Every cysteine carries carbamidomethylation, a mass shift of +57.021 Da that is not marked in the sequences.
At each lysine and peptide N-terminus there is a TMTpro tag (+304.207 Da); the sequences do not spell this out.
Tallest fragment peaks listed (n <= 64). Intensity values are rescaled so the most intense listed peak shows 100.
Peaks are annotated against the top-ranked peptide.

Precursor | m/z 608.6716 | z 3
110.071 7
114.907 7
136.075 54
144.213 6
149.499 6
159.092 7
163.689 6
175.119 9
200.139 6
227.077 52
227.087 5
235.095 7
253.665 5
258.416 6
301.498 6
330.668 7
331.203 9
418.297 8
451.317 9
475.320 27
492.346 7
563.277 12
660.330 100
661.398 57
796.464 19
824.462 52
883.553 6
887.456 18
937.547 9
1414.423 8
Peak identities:
y1: 175.119
y5: 563.277
y6: 660.330
y6++: 330.668
y8: 887.456
b1: 418.297
b2: 475.320
b3: 661.398
b4: 824.462
b5: 937.547
a4: 796.464
imm Y: 136.075
imm W: 159.092
Peptide: LGWYINLPTTGER
Posterior probability: 0.99
Lower-ranked matches: none close
Mods: only the fixed ones | Elemental formula: C78[13C]7H131N19[15N]2O23 | Error: +1.5 ppm | Bond coverage: 8 of 12 | Measured neutral mass: 1822.993 Da | Residues the ladder does not order: N6-L7, T9-E12

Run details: Protease for the digest: trypsin. The mass spectrometer was Orbitrap Exploris 480. Fragments with a clear isotope pattern were recalculated as singly charged ions.